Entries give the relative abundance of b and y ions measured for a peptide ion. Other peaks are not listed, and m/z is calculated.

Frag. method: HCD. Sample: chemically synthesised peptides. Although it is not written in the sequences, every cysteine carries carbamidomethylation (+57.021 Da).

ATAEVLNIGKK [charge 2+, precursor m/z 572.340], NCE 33
147.113  163 [y1], 173.092  869 [b2], 244.129  62 [b3], 275.208  110 [y2], 332.229  412 [y3], 336.724  16 [y6++]
373.172  327 [b4], 386.258  113 [y7++], 445.313  269 [y4], 450.779  134 [y8++], 472.240  84 [b5], 486.298  409 [y9++]
499.287  12 [b10++], 536.822  240 [y10++], 559.356  513 [y5], 585.324  24 [b6], 672.440  999 [y6], 699.367  16 [b7]
771.509  850 [y7], 812.451  15 [b8], 869.473  3 [b9], 900.551  588 [y8], 971.588  732 [y9], 997.568  5 [b10]
1072.636  37 [y10]

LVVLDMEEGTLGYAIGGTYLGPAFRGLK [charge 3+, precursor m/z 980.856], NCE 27
147.113  68 [y1], 213.160  999 [b2], 260.197  41 [y2], 312.228  615 [b3], 423.253  29 [y8++], 425.312  111 [b4]
479.795  51 [y9++], 540.339  131 [b5], 668.872  111 [y13++], 671.380  44 [b6], 725.414  40 [y14++], 760.933  62 [y15++]
788.478  36 [y7], 800.422  54 [b7], 842.464  118 [y16++], 845.499  143 [y8], 870.975  268 [y17++], 927.517  185 [y18++]
929.465  58 [b8], 958.583  58 [y9], 978.041  137 [y19++], 1006.552  514 [y20++], 1071.073  348 [y21++], 1135.594  421 [y22++]
1200.618  80 [b11], 1201.115  407 [y23++], 1258.628  908 [y24++], 1315.170  589 [y25++], 1336.737  193 [y13], 1364.704  430 [y26++]
1449.821  55 [y14], 1520.858  67 [y15], 1740.943  51 [y17]

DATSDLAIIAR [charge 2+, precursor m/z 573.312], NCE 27
175.119  63 [y1], 187.071  385 [b2], 246.156  164 [y2], 288.119  266 [b3], 359.240  330 [y3], 375.151  32 [b4]
472.324  433 [y4], 480.280  86 [y9++], 490.178  103 [b5], 543.361  799 [y5], 603.262  56 [b6], 656.445  438 [y6]
674.299  94 [b7], 771.472  644 [y7], 787.383  36 [b8], 858.504  999 [y8], 959.552  486 [y9]

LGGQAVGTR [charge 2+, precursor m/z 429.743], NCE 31
171.113  202 [b2], 175.119  64 [y1], 216.632  11 [y4++], 228.134  52 [b3], 276.167  19 [y2], 333.188  314 [y3]
356.193  44 [b4], 427.230  18 [b5], 432.257  322 [y4], 503.294  591 [y5], 631.352  83 [y6], 688.374  365 [y7]
745.395  999 [y8]

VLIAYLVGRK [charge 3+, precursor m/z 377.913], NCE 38
147.113  122 [y1], 213.160  390 [b2], 230.156  39 [y4++], 286.698  61 [y5++], 303.214  53 [y2], 326.244  71 [b3]
360.235  466 [y3], 368.229  51 [y6++], 459.304  999 [y4], 572.388  886 [y5], 735.451  670 [y6], 806.488  936 [y7]
919.572  35 [y8]

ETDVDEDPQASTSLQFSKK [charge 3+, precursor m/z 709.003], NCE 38
147.113  367 [y1], 231.098  175 [b2], 275.208  247 [y2], 346.124  336 [b3], 362.240  510 [y3], 419.245  28 [y7++]
445.193  42 [b4], 469.769  42 [y8++], 509.308  567 [y4], 612.833  85 [y11++], 637.367  303 [y5], 661.359  999 [y12++]
718.873  88 [y13++], 750.451  203 [y6], 783.394  79 [y14++], 804.289  68 [b7], 837.483  351 [y7], 840.907  47 [y15++]
938.531  370 [y8], 1025.563  823 [y9], 1096.600  927 [y10], 1224.658  166 [y11], 1321.711  300 [y12], 1436.738  52 [y13]

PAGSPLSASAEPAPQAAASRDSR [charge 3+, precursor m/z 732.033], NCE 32
169.097  162 [b2], 226.119  166 [b3], 262.151  556 [y2], 313.151  329 [b4], 529.771  113 [y10++], 613.815  265 [y12++]
678.337  69 [y13++], 713.855  120 [y14++], 757.371  407 [y15++], 792.890  352 [y16++], 836.406  570 [y17++], 892.948  156 [y18++]
941.474  999 [y19++], 966.974  107 [b21++], 984.990  105 [y20++], 1013.501  296 [y21++], 1049.020  193 [y22++]

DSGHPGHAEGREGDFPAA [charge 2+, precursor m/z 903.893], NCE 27
258.145  268 [y3], 397.147  999 [b4], 405.213  190 [y4], 560.257  156 [y11++], 644.277  109 [b13++], 657.297  227 [y13++]
688.280  176 [b7], 701.790  590 [b14++], 705.823  613 [y14++], 774.353  141 [y15++], 775.324  422 [b15++], 802.864  189 [y16++]
846.380  608 [y17++], 859.369  246 [b17++], 919.427  145 [y9], 1048.469  166 [y10], 1119.506  222 [y11], 1410.640  487 [y14]